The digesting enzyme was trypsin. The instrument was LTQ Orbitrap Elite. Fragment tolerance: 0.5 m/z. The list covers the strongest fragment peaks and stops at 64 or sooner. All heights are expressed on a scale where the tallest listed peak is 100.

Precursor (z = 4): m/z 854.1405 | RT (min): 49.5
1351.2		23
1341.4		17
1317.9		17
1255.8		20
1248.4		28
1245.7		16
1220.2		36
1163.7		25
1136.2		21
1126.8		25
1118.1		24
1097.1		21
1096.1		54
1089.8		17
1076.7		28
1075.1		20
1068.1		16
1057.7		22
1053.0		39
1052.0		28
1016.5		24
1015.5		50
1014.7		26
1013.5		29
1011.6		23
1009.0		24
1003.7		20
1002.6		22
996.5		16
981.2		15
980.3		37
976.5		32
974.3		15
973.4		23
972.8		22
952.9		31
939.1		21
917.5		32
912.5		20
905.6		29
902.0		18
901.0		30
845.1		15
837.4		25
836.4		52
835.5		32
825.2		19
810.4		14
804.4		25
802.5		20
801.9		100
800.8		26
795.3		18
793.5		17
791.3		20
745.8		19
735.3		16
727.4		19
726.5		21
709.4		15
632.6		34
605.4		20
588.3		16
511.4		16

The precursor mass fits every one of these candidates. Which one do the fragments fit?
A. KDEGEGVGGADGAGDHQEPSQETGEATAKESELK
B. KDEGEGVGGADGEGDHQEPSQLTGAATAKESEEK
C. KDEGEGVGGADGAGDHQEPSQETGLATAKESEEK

A, sequence KDEGEGVGGADGAGDHQEPSQETGEATAKESELK. Matches (b and y ions) = 24 for A, 10 for B and 17 for C.

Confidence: 99%
Peaks accounted for:
y5: 605.4
y7: 804.4
y8: 905.6
y9: 976.5
y12^2+: 632.6
y17^2+: 917.5
y21^2+: 1136.2
y29^3+: 952.9
y33^3+: 1096.1
b11: 1015.5
b21^2+: 1011.6
b23^2+: 1126.8
b30^3+: 980.3
y12-18: 1245.7
b21-18^2+: 1002.6
y5-17 or a6: 588.3
b11 iso1: 1016.5